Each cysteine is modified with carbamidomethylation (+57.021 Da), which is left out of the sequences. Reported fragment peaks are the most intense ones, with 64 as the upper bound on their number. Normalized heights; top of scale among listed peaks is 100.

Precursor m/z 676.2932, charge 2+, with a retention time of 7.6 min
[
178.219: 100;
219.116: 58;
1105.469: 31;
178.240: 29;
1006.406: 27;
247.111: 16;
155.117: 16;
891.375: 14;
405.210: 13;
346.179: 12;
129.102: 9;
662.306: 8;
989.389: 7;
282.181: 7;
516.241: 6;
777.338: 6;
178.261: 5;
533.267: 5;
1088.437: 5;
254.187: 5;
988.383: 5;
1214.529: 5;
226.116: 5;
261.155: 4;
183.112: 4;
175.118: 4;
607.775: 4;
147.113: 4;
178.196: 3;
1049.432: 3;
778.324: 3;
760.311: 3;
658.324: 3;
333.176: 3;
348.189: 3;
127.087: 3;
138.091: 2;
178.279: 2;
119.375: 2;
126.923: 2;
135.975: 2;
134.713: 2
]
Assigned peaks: y(1)-H2O at 129.10; y(1) at 147.11; b(2)-CH4SO at 183.11; a(2) at 219.12; b(2) at 247.11; y(2) at 261.16; b(3)-CH4SO at 282.18; b(3) at 346.18; y(3) at 348.19; y(4) at 405.21; y(5)-NH3 at 516.24; y(5) at 533.27; y(6) at 662.31; y(7)-NH3 at 760.31; y(7) at 777.34; y(8) at 891.38; y(9)-NH3 at 989.39; y(9) at 1006.41; y(10) at 1105.47
Peptide call: M(+15.99)VVDNDEQGSNK
Conf.: near certain, 99%
Close rivals: n/a
Elemental formula: C52H86N16O24S
Calculated monoisotopic mass: 1350.5722 Da
Bond coverage: 10 of 11
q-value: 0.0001
Measured neutral mass: 1350.572 Da
Order taken from the database: M1-V2

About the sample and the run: Sample from Arabidopsis thaliana. Experimental condition: strain: Col-0; method: IP-MS, 140 min gradient, Orbitrap. Digestion was done with trypsin. Fragmentation | HCD.